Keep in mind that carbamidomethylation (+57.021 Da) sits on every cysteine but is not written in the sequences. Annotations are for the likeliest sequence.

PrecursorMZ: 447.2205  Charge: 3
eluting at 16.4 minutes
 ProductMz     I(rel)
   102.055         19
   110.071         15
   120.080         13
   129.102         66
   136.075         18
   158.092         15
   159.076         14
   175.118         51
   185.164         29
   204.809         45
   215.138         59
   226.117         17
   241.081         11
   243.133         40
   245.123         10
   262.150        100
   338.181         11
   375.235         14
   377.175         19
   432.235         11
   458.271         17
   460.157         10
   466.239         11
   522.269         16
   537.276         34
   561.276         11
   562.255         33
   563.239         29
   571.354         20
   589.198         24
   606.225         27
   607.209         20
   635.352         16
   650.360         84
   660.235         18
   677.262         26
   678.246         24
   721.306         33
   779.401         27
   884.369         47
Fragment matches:
* 175.118 = y1
* 432.235 = y3
* 561.276 = y4
* 721.306 = y5
* 884.369 = y6
* 158.092 = y1-NH3
* 185.164 = a2
* 102.055 = immonium E
* 136.075 = immonium Y
Best hit: LVDKYCEAWR (secure, 99%)
Modifications: only the fixed ones; Chemical formula: C60H90N16O17S; Calculated monoisotopic mass: 1338.6391 Da; Matched intensity: 21%; Cleavages seen: 5 of 9; Species: Mus musculus

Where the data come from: The biological source of the sample is Mus musculus. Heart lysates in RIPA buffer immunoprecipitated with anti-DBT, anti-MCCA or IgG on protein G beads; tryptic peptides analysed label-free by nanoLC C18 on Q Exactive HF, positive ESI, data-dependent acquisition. Sample details: genotype: wild type; treatment: anti-DBT antibody pull-down. Protease: trypsin. Method used for fragmentation: HCD.